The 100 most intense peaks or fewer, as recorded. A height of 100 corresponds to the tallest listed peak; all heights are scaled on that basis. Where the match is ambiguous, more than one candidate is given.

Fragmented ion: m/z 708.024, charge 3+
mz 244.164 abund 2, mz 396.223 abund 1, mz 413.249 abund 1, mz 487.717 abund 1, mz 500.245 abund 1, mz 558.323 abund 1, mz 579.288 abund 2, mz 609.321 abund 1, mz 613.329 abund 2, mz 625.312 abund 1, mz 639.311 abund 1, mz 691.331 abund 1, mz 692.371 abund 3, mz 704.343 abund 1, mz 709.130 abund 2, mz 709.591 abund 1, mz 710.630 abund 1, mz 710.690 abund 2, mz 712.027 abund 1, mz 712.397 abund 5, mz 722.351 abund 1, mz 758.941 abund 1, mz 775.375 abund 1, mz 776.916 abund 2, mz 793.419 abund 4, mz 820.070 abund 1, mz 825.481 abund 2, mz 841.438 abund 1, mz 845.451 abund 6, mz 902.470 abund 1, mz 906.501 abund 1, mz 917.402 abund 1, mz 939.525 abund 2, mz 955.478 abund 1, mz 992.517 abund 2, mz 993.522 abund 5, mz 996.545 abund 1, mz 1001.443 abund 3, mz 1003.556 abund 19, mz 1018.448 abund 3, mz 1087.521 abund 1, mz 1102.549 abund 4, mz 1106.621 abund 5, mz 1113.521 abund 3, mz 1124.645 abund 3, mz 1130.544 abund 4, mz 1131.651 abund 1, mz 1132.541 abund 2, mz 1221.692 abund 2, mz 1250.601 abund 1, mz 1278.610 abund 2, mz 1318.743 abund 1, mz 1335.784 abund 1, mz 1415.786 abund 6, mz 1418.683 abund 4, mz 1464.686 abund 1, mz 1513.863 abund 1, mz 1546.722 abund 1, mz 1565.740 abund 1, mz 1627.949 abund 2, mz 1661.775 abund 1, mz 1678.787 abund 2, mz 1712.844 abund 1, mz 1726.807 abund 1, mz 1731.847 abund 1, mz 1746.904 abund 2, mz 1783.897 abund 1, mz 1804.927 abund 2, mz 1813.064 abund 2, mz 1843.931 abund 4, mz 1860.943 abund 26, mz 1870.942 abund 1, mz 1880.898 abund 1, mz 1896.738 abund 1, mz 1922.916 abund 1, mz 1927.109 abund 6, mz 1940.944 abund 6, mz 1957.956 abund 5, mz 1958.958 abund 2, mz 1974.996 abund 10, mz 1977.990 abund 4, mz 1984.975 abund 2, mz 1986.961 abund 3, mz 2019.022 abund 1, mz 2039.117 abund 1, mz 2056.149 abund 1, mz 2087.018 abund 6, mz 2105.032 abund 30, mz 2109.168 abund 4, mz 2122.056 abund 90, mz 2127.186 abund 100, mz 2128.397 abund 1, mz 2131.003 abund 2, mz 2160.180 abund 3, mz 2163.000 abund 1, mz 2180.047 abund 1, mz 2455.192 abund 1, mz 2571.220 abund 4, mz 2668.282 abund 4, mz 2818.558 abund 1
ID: FNGGGHINHT[-18.0106]IFWTNLSPK (prob. 80%)
Measured neutral mass: 2121.050 Da
Peak labels:
* 244.164 = y2
* 558.323 = y5
* 845.451 = y7
* 992.517 = y8
* 776.916 = y13^2
* 1746.904 = y15
* 902.470 = y16^2
* 1860.943 = y17
* 1974.996 = y18
* 1130.544 = b11
* 639.311 = b12^2
* 1678.787 = b15
* 1843.931 = y17-NH3
* 917.402 = b9-NH3
* 1113.521 = b11-NH3
* 1546.722 = b14-H2O
* 1957.956 = b18-H2O
* 1102.549 = a11
* 2122.056 = precursor
* 1958.958 = b18-H2O M+1

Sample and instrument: The sample originates from Mus musculus. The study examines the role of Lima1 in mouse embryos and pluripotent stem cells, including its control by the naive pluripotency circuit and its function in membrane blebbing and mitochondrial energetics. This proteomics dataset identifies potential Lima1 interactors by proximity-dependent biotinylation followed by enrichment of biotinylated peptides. Recorded for this sample: treatment: proximity-dependent biotinylation of Lima1 interactors; extract: anti-biotin antibody enrichment of biotinylated peptides. The peptides come from proteins digested with trypsin. MS/MS acquired on timsTOF Pro. Note that fragments of known charge are reported as if singly charged.